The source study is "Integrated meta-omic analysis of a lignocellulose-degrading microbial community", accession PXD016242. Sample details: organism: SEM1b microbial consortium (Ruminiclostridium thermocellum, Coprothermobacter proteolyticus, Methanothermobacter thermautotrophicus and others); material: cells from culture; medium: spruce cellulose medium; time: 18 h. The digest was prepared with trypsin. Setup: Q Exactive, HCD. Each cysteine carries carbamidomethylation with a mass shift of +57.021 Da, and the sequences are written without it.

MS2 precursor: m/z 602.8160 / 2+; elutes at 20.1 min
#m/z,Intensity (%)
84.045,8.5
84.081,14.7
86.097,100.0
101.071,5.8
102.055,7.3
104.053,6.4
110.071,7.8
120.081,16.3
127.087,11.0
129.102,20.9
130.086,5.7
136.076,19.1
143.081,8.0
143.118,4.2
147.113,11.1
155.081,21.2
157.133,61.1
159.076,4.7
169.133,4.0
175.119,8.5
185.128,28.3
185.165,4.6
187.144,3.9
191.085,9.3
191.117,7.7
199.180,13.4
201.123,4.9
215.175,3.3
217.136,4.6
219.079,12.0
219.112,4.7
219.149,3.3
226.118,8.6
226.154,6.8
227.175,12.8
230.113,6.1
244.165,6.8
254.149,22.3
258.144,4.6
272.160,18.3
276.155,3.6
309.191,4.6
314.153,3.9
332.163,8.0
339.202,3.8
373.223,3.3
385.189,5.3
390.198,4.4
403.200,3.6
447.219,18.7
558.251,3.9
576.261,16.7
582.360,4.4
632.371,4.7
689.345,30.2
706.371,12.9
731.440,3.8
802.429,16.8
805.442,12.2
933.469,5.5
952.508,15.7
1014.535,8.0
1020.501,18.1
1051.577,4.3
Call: ALSMILEGNEK
Reliability: 0.99
Modified residues: none | Molecular formula: C51H89N13O18S | Monoisotopic mass: 1203.6169 Da | Precursor error: +0.4 ppm | Explained intensity: 68% | Bonds covered: 9 of 10 | From protein: DNA sulfur modification protein DndB (Cthe_1151, A3DEK4) | Position in protein: 120-130 | Species: Acetivibrio thermocellus | Stretches of unproven order: A1-L2
Fragment annotation: immonium E-H2O = 84.045 | immonium K-NH3 = 84.081 | immonium L/I = 86.097 | immonium E = 102.055 | immonium M = 104.053 | y1-H2O+ = 129.102 | y1-NH3+ = 130.086 | y1+ = 147.113 | a2+ = 157.133 | b2+ = 185.128 | internal SM-CO = 191.085 | internal IL-CO = 199.180 | internal LS = 201.123 | internal SM = 219.079 | internal IL = 227.175 | a3+ = 244.165 | b3-H2O+ = 254.149 | y2-H2O+ = 258.144 | b3+ = 272.160 | y2+ = 276.155 | internal LSM-H2O = 314.153 | internal LSM = 332.163 | b4-H2O+ = 385.189 | y3+ = 390.198 | b4+ = 403.200 | y4+ = 447.219 | y5-H2O+ = 558.251 | y5+ = 576.261 | y6+ = 689.345 | y7+ = 802.429 | y8+ = 933.469 | y9+ = 1020.501